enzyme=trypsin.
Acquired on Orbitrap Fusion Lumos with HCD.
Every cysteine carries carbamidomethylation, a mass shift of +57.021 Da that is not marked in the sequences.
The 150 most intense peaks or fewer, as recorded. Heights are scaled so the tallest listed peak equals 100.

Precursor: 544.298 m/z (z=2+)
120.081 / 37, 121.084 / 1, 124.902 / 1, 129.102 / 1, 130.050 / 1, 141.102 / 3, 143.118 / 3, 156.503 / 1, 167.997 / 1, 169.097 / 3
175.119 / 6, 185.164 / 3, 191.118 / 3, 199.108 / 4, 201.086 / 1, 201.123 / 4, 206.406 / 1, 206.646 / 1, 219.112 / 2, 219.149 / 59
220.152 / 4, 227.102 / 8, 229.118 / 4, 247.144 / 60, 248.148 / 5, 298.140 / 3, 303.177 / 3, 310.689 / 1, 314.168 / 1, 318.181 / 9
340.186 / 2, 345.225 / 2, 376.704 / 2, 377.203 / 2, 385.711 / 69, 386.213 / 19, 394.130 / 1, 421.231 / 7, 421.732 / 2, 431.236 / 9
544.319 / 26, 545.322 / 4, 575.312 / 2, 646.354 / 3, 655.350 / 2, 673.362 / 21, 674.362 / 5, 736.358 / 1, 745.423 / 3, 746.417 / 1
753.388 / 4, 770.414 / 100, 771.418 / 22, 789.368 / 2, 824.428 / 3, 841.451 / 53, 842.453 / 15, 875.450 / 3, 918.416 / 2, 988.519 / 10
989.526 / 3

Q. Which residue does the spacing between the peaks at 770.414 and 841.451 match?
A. Gap of 71.037 observed, consistent with residue mass 71.037 for alanine (A).

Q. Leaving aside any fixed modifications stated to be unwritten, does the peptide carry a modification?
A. No modification to report.

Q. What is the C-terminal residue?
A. Arginine (R).

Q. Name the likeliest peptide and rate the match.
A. VFAPELQQR
Chance of being right: 99%

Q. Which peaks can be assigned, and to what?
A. 120.08 imm F | 121.08 imm F iso1 | 141.10 internal AP-CO | 169.10 internal AP | 175.12 y1 | 191.12 internal FA-CO | 199.11 internal PE-CO | 219.11 internal FA | 219.15 a2 | 220.15 a2 iso1 | 227.10 internal PE | 247.14 b2 | 248.15 b2 iso1 | 298.14 internal APE | 303.18 y2 | 318.18 b3 | 340.19 internal PEL | 376.70 y6-H2O 2+ | 385.71 y6 2+ | 386.21 y6 2+ iso1 | 421.23 y7 2+ | 421.73 y7 2+ iso1 | 431.24 y3 | 655.35 y5-H2O | 673.36 y5 | 674.36 y5 iso1 | 753.39 y6-NH3 | 770.41 y6 | 771.42 y6 iso1 | 824.43 y7-NH3 | 841.45 y7 | 842.45 y7 iso1 | 988.52 y8 | 989.53 y8 iso1

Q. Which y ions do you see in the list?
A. y1, y2, y3, y5, y6, y7 and y8.